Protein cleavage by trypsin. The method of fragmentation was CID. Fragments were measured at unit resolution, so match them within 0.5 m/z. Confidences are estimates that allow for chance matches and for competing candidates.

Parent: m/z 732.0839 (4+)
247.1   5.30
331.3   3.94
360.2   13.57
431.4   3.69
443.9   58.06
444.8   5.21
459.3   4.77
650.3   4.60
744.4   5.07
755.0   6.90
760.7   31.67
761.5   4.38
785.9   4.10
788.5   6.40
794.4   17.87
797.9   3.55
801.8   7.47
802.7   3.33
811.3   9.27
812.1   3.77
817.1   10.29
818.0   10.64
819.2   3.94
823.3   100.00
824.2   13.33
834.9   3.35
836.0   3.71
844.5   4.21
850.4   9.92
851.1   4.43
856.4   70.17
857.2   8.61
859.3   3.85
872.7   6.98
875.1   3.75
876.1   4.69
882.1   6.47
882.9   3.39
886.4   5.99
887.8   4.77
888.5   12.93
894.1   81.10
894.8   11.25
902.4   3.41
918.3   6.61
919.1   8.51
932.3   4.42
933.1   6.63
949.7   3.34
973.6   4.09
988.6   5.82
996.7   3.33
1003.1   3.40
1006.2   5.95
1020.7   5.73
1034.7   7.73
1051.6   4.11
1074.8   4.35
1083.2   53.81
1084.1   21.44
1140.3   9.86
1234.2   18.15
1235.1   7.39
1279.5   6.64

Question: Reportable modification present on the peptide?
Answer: Yes, record oxidation on M2 and oxidation on M13.

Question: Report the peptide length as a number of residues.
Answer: 25 amino acid residues.

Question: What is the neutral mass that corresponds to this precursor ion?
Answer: First m/z − 1.00728, then × 4: 2924.306 Da.

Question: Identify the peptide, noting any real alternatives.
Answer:
1. VM[Oxidation]LVSTNPGFNDM[Oxidation]HDSFDPISEERR (very high, 99%)

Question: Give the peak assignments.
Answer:
ion	m/z
y21^3	823.3
y23^3	894.1
y22^3	856.4
y7^2	443.9
y18^2	1083.2
y19^3	760.7
y21^2	1234.2
y20^3	794.4
b3	360.2
y13^2	818.0
y22-H2O^3 or y22-NH3^3	850.4
y19^2	1140.3
y7	886.4
y16^2	1006.2
b18^2	1020.7
b2	247.1
b4	459.3
y2	331.3

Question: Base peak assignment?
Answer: m/z 823.3 is identified as y21^3, representing the last 21 residues (STNPGFNDMHDSFDPISEERR), charge 3+.

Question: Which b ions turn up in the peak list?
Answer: b2, b3, b4 and b18.